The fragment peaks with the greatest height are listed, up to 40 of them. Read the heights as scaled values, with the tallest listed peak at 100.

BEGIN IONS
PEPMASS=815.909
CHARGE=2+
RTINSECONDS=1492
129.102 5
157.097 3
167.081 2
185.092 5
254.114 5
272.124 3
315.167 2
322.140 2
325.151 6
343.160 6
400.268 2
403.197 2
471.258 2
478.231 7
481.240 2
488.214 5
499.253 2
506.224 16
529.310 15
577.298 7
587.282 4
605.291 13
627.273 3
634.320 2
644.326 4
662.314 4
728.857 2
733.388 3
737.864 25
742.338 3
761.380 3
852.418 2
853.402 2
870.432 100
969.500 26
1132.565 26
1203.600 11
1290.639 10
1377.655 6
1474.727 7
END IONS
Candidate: GVPSSAYVPEDERPK (0.99)
Mods: none; Monoisotopic mass: 1629.7999 Da; Intensity explained: 89%; Backbone bonds with an ion: 9 of 14; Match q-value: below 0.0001; From protein: RNB domain-containing protein (SMACR_07544, A0A8S8ZWR5); Observed mass: 1629.803 Da; Order not shown by the fragments: G1-V2, P9-D11, R13-K15
Matched peaks:
ion	m/z
a2	129.102
b2	157.097
internal-PS-H2O	167.081
internal-PS	185.092
internal-PSS-H2O	254.114
internal-PSS	272.124
internal-SAY	322.140
internal-PSSA	343.160
y3	400.268
a6	471.258
b6-H2O	481.240
b6	499.253
internal-PSSAY	506.224
y4	529.310
internal-PSSAYV	605.291
internal-PEDER	627.273
a7	634.320
b7	662.314
y13-H2O^2	728.857
a8	733.388
y13^2	737.864
b8	761.380
y7-H2O	852.418
y7-NH3	853.402
y7	870.432
y8	969.500
y9	1132.565
y10	1203.600
y11	1290.639
y12	1377.655
y13	1474.727

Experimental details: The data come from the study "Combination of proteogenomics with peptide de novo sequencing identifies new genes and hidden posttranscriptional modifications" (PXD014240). Sample: Sordaria macrospora. Sample conditions: strain: R19027 (wild type); genotype: wild type; genome: PRJNA391581; material: mycelium; time: 7 days; medium: BMM liquid medium; method: trypsin digestion, pH 8. Proteolytic enzyme: trypsin.